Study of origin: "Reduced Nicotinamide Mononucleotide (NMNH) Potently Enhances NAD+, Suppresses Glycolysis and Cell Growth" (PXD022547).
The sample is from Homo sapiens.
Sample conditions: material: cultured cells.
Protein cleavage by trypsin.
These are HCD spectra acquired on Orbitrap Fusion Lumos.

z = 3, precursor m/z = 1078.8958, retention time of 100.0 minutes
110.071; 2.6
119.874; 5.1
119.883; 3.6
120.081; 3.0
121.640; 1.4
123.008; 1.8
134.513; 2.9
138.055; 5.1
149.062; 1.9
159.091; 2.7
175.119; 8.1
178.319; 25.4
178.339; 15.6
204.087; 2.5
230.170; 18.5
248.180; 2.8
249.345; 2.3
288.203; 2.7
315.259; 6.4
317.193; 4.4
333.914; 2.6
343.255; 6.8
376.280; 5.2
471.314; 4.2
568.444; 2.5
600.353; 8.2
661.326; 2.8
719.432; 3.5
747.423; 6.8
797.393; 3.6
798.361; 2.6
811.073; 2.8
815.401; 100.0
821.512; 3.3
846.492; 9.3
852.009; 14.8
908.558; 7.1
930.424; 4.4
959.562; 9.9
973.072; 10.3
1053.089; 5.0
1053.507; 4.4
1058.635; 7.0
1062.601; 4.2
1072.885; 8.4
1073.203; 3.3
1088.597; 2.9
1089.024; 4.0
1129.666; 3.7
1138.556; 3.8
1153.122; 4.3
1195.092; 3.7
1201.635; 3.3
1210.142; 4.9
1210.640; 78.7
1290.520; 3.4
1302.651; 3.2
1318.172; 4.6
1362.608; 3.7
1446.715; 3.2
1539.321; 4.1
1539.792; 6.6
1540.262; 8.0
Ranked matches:
* (+229.16)-LQEFVLVASK(+229.16)ELEC(+57.02)AEDPGSAGEAAR (confident)
Modified residues: a TMT 6/10/11-plex tag on the N-terminus, a TMT 6/10/11-plex tag on K10 and carbamidomethylation on C14
Calculated mass: 3233.6644 Da
Intensity explained: 74%
Cleavages seen: 18 of 25
Organism: Homo sapiens
Measured neutral mass: 3233.666 Da
Ion assignments:
- 175.119: y1
- 317.193: y3
- 661.326: y7
- 815.401: y9
- 930.424: y10
- 1290.520: y13
- 1053.507: y18^2
- 1089.024: y19^2
- 1138.556: y20^2
- 1195.092: y21^2
- 1318.172: y23^2
- 1446.715: y25^2
- 343.255: b1
- 471.314: b2
- 600.353: b3
- 747.423: b4
- 846.492: b5
- 959.562: b6
- 1058.635: b7
- 1129.666: b8
- 852.009: b11^2
- 908.558: b12^2
- 973.072: b13^2
- 1053.089: b14^2
- 1088.597: b15^2
- 1153.122: b16^2
- 1210.640: b17^2
- 797.393: y9-18
- 798.361: y9-17
- 1201.635: b17-18^2
- 315.259: a1
- 719.432: a4
- 1072.885: prec-18^3
- 1073.203: prec-17^3
- 120.081: immonium F
- 230.170: cleaved tag